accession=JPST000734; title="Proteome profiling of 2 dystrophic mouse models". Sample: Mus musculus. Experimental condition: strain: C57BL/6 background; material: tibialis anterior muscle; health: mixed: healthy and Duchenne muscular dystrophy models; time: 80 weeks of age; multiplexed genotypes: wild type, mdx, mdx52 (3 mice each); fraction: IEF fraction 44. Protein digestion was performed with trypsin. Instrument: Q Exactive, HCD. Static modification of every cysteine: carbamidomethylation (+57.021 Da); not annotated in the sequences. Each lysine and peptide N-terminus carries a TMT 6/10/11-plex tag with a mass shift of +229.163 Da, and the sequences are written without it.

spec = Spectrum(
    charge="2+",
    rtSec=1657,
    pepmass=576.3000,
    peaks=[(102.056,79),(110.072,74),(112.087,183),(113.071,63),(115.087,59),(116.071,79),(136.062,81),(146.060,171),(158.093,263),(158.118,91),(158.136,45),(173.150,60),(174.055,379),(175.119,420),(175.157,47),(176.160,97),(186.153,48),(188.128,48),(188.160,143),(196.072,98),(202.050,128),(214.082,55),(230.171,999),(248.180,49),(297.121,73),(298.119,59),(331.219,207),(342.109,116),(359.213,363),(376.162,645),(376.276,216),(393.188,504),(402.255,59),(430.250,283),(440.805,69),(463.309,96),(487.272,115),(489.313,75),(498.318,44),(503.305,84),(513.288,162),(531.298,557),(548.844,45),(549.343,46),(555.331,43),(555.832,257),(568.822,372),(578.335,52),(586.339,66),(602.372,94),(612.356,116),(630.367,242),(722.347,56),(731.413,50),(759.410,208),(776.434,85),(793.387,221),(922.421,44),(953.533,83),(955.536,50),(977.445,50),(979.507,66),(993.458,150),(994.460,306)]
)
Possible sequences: {"EATVEW[Dioxidation]R": "90%"}
PTMs: dioxidation on W6; Chemical formula: C47[13C]4H79N12[15N]O17; Theoretical neutral mass: 1150.5821 Da; Mass error: +2.9 ppm; Matched intensity: 57%; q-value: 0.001; From protein: Obscurin (Obscn, A2AAJ9); Position in protein: 4421-4427; Protein's organism: Mus musculus; Order not fixed by the main ion series: none
Interpreted peaks: 230.17 tag ion | 376.16 y2-NH3 | 531.30 b3 | 393.19 y2 | 175.12 y1 | 359.21 b1 | 430.25 b2 | 158.09 y1-NH3 | 630.37 b4 | 793.39 y6 | 759.41 b5 | 331.22 a1 | 112.09 immonium R-NH3 | 513.29 b3-H2O | 612.36 b4-H2O | 602.37 a4 | 503.31 a3 | 102.06 immonium E | 402.26 a2 | 722.35 y5 | 731.41 a5